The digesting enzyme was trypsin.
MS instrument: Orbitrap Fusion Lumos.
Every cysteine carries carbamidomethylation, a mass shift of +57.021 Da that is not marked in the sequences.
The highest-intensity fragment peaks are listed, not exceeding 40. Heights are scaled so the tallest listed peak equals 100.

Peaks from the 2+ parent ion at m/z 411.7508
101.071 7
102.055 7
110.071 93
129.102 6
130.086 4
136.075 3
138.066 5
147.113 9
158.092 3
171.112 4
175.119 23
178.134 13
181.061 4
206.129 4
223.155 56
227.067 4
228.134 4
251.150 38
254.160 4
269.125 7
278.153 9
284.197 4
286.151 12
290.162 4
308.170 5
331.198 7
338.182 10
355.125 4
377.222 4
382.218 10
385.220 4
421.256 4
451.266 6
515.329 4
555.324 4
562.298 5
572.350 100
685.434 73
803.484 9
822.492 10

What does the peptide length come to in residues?
7 residues long.

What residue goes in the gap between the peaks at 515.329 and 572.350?
Taking the difference yields 57.021, in agreement with glycine (G), residue mass 57.021.

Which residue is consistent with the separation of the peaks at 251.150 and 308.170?
Subtraction gives 57.020, which matches the residue mass of glycine (G) (57.021).

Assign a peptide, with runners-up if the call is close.
HLGLVQR
Confidence: confident, 99%
Lower-ranked matches: -

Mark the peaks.
572.350 (y(5)), 110.071 (Imm-H), 685.434 (y(6)), 223.155 (a(2)), 251.150 (b(2)), 175.119 (y(1)), 286.151 (y(2)-NH3), 822.492 (p), 101.071 (Imm-Q), 308.170 (b(3)), 555.324 (y(5)-NH3), 228.134 (VQ internal), 290.162 (b(3)-H2O), 284.197 (LGL internal), 171.112 (LG internal), 421.256 (b(4)), 515.329 (y(4)), 385.220 (y(3)-NH3), 158.092 (y(1)-NH3)

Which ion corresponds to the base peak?
The ion y(5) accounts for m/z 572.350: the last 5 residues (GLVQR), charge 1+.

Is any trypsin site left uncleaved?
Zero missed sites.

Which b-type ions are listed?
b2, b3 and b4.

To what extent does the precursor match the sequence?
The calculated m/z is 411.7509, so the error is -0.2 ppm.